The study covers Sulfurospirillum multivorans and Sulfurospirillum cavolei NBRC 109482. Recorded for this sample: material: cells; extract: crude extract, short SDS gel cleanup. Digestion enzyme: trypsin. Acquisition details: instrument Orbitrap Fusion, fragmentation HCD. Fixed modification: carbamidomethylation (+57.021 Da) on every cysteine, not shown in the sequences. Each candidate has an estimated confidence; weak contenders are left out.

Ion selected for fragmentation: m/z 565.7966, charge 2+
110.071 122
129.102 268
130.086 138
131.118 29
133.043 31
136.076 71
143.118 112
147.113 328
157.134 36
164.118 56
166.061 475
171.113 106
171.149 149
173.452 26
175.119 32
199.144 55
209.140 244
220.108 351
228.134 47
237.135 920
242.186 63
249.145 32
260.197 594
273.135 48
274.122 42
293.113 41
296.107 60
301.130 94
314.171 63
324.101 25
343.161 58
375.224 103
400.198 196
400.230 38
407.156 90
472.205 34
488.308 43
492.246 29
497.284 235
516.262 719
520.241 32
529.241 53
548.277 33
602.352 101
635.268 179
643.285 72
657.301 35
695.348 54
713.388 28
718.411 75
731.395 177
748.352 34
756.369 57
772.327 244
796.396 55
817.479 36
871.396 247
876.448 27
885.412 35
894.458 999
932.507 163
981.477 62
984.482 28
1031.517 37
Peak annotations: 894.46 y7 | 237.14 b2 | 516.26 y8²⁺ | 260.20 y2 | 147.11 y1 | 129.10 y1-H2O | 871.40 b7 | 209.14 a2 | 400.20 b3 | 731.40 y6 | 130.09 y1-NH3 | 110.07 imm(H) | 375.22 y3 | 602.35 y5 | 301.13 internal HY | 407.16 internal YEN | 643.29 b5 | 136.08 imm(Y) | 242.19 y2-H2O | 343.16 internal NLD | 756.37 b6 | 529.24 b4 | 273.14 internal HY-CO | 228.13 internal NL | 488.31 y4 | 293.11 internal YE | 1031.52 y8 | 472.21 internal ENLD | 520.24 internal YENL | 713.39 y6-H2O | 984.48 b8 | 876.45 y7-H2O
Candidate sequences:
* VHYENLDLK - confident, 99%
Precursor mass error: +1.7 ppm
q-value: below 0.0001